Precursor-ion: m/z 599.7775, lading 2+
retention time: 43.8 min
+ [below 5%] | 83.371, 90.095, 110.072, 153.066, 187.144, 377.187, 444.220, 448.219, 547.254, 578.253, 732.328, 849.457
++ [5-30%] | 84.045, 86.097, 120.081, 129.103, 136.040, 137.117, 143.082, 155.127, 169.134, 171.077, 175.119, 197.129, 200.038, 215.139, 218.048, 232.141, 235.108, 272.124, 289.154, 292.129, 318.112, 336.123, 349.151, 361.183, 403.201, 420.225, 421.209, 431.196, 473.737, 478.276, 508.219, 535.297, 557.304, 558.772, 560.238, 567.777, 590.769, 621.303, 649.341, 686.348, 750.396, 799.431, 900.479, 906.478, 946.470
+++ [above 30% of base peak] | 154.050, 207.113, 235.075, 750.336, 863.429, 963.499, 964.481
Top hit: SM(+15.99)TIEIM(+15.99)EGR
Conf.: secure, 99%
Chemical formula: C47H83N13O19S2 | Theoretical neutral mass: 1197.5370 Da | Cleavages seen: 7 of 9 | From protein: Succinate dehydrogenase [ubiquinone] flavoprotein subunit, mitochondrial (SdhA, Q94523) | Organism: Drosophila melanogaster | Order not shown by the fragments: S1-M2, I4-E5
Fragment matches: 964.481 (y8), 235.075 (b2), 863.429 (y7), 336.123 (b3), 621.303 (y5), 318.112 (b3-H2O), 900.479 (y8-CH4SO), 590.769 (p-H2O++), 508.219 (y4), 686.348 (y6-CH4SO), 431.196 (b4-H2O), 567.777 (p-CH4SO++), 86.097 (L/I immonium), 946.470 (y8-H2O), 171.077 (b2-CH4SO), 799.431 (y7-CH4SO), 232.141 (y2), 361.183 (y3), 557.304 (y5-CH4SO), 272.124 (b3-CH4SO), 197.129 (int(TI-H2O)), 473.737 (y8-H2O++), 175.119 (y1), 215.139 (int(TI)), 560.238 (b5-H2O), 84.045 (E-H2O immonium), 547.254 (y9-H2O++), 187.144 (int(TI-CO)), 732.328 (y6-H2O), 444.220 (y4-CH4SO), 578.253 (b5)

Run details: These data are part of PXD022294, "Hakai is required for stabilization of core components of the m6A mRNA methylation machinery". Material from Drosophila melanogaster was analysed. The digest was prepared with trypsin. Acquisition: HCD on Q Exactive Plus.